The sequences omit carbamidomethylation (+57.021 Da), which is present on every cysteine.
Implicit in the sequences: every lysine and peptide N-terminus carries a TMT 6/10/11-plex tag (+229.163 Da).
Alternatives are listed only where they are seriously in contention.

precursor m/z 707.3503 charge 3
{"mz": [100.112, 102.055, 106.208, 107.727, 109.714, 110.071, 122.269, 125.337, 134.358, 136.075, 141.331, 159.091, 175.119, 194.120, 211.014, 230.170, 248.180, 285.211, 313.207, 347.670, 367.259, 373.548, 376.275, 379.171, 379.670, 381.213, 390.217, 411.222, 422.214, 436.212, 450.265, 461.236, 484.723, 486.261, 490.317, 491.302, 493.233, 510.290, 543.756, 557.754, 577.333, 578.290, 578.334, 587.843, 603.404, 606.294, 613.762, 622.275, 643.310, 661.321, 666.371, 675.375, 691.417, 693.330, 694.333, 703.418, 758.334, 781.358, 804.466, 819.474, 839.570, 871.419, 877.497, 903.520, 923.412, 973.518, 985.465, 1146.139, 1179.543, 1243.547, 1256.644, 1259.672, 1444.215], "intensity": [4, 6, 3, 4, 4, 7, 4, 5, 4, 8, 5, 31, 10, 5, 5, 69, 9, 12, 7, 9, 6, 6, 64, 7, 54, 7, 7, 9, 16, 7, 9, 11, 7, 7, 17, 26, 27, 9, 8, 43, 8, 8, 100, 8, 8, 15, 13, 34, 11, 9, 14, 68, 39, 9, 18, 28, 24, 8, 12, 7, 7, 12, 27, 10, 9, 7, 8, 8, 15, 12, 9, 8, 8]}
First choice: M(ox)HEDINEEWISDK
Reliability: 99%
Modifications: oxidation on M1
Precursor mass error: -0.3 ppm
Cleavages seen: 10 of 12
Protein match: NADH-ubiquinone oxidoreductase 75 kDa subunit, mitochondrial (NDUFS1, A0ABI7ZB33)
Protein positions: 241-253
Measured neutral mass: 2119.029 Da
Residues the ladder does not order: M1-E3
Annotation:
- 578.334: y3
- 230.170: whole tag
- 376.275: y1
- 379.670: b4^2+
- 557.754: b7^2+
- 691.417: y4
- 622.275: b8^2+
- 159.091: immonium W
- 493.233: b6^2+
- 877.497: y5
- 491.302: y2
- 758.334: b4
- 694.333: b4-CH4SO
- 1179.543: b8-CH4SO
- 613.762: b8-NH3^2+
- 871.419: b5
- 1243.547: b8
- 643.310: b3
- 450.265: b2-CH4SO
- 985.465: b6
- 484.723: b6-NH3^2+
- 436.212: b5^2+
- 110.071: immonium H
- 102.055: immonium E

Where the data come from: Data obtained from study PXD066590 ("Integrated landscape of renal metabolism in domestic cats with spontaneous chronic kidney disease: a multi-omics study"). Derived from Felis catus. The sample: material: kidney cortex. Cleaved with trypsin. Tandem mass spectra were obtained on Orbitrap Fusion Lumos.